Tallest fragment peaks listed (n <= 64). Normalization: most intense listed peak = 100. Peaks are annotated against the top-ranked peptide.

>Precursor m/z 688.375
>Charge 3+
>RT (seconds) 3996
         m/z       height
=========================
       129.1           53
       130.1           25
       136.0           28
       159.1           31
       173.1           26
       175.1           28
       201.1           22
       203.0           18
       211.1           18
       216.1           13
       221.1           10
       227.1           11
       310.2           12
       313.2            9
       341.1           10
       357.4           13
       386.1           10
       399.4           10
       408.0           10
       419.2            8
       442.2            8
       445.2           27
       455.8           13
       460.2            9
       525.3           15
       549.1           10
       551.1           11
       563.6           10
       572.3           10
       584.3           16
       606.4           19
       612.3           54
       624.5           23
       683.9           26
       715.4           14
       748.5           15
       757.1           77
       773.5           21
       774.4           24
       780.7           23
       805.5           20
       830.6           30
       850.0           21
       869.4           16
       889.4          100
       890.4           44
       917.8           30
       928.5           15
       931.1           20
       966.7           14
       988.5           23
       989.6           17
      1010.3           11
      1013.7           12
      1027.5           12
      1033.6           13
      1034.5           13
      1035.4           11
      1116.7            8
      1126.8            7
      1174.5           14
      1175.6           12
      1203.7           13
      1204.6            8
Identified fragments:
136.0 immonium Y
159.1 b3++
175.1 y1
203.0 b2
386.1 b4-H2O
445.2 y8++
551.1 b5
572.3 y5
757.1 y14++
774.4 y7-H2O
830.6 y15++
889.4 y8
890.4 y8 iso1
931.1 y17++
966.7 y18++
988.5 y9
989.6 y9 iso1
1116.7 y10
1174.5 b11
1175.6 b11 iso1
1203.7 y11
1204.6 y11 iso1
Proposed sequence: MANSFPVLSKVPGYGLQVR, probability 0.99
PTMs: none
Elemental formula: C94H151N25O25S
Monoisotopic mass: 2062.1034 Da
Share of listed intensity explained: 44%
Organism: Mus musculus
Neutral mass: 2062.103 Da
Residues whose order the peaks leave open: P6-L8, P12-Y14, G15-V18

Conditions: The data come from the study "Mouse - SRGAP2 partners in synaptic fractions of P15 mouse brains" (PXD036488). The sample derives from Mus musculus. Conditions of this sample: strain: Swiss; material: brain synaptic membrane fraction; time: postnatal day 15; extract: co-immunoprecipitation, on-bead tryptic digest. Peptides were produced with trypsin as the protease. Mass spectrometer Orbitrap Fusion, fragmentation HCD. Fragment tolerance: 0.5 m/z.